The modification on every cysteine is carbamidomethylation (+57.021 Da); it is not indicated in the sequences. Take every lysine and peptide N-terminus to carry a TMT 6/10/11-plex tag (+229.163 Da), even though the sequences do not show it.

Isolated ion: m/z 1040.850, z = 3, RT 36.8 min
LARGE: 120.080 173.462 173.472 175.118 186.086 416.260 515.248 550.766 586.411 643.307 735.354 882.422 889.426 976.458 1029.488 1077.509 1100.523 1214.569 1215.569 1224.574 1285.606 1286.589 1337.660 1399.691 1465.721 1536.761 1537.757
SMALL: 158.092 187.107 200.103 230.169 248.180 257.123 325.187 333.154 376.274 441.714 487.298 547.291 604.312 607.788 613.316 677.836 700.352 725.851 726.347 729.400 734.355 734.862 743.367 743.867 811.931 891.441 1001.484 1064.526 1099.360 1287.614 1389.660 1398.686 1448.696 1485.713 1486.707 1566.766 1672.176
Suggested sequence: STEGMFFANAISVAQIFTSCNQAQLR
Conf.: 0.99
Theoretical neutral mass: 3119.5371 Da
Backbone bonds with an ion: 21 of 25
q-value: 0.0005
Protein: Annexin (CTHT_0042110, G0SAF7)
Protein's organism: Chaetomium thermophilum
Precursor neutral mass: 3119.528 Da
Order taken from the database: S1-E3, N21-Q22, Q24-L25
Assigned peaks:
imm. F: 120.080
y1-NH3: 158.092
y1: 175.118
internal-AN: 186.086
internal-SV: 187.107
internal-AQ: 200.103
tag ion: 230.169
internal-ANA: 257.123
internal-FAN: 333.154
y3: 416.260
y4: 487.298
b3: 547.291
b4: 604.312
y6: 729.400
b5: 735.354
b6: 882.422
y7: 889.426
y8: 976.458
b7: 1029.488
y9: 1077.509
b8: 1100.523
b9: 1214.569
b9 M+1: 1215.569
y10: 1224.574
b10: 1285.606
y11: 1337.660
b11: 1398.686
b11 M+1: 1399.691
y12-NH3: 1448.696
y12: 1465.721
b12: 1485.713
b12 M+1: 1486.707
y13: 1536.761
y13 M+1: 1537.757
b13-H2O: 1566.766

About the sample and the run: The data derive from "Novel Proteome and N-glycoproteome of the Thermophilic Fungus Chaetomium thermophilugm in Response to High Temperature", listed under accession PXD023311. Species: Thermochaetoides thermophila. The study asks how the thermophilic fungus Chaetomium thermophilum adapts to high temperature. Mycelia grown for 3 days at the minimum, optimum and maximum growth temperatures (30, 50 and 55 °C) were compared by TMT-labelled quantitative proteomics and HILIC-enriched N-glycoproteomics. Experimental condition: strain: CGMCC 3.17990; material: mycelium; medium: CCM medium; time: 3 days growth; temperature: 30, 50 and 55 °C mixed in one TMT set; fraction: 16. Peptides were produced with trypsin as the protease. The fragmentation method was HCD, and the measurements were made on Q Exactive Plus.